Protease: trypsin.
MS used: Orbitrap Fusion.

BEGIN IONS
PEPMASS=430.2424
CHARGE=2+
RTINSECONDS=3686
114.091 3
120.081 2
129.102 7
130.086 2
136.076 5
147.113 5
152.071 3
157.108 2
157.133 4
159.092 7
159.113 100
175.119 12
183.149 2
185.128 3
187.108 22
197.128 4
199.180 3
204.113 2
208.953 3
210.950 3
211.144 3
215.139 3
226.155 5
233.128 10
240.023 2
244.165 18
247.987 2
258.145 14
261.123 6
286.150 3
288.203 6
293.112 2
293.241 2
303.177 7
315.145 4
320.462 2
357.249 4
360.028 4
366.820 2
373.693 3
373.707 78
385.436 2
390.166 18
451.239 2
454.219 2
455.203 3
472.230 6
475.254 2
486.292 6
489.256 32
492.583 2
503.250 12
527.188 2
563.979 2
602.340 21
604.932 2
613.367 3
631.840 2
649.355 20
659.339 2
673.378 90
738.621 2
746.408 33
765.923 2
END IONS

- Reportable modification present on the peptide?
  No, none.

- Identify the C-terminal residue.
  It is arginine (R).

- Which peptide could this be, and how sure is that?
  {"SVALWQR": "confident, 99%"}

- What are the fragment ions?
  159.113 a2, 673.378 y5, 489.256 y3, 187.108 b2, 602.340 y4, 258.145 b3, 175.119 y1, 159.092 immonium W, 303.177 y2, 472.230 y3-NH3, 157.133 int. AL-CO, 315.145 int. WQ, 286.150 y2-NH3, 185.128 int. AL, 157.108 y1-H2O
Probably co-isolated: IPYELPK/2 at m/z 430.25, with 147.113 y1, 211.144 b2, 244.165 y2, 357.249 y3, 486.292 y4, 503.250 b4, 649.355 y5, 746.408 y6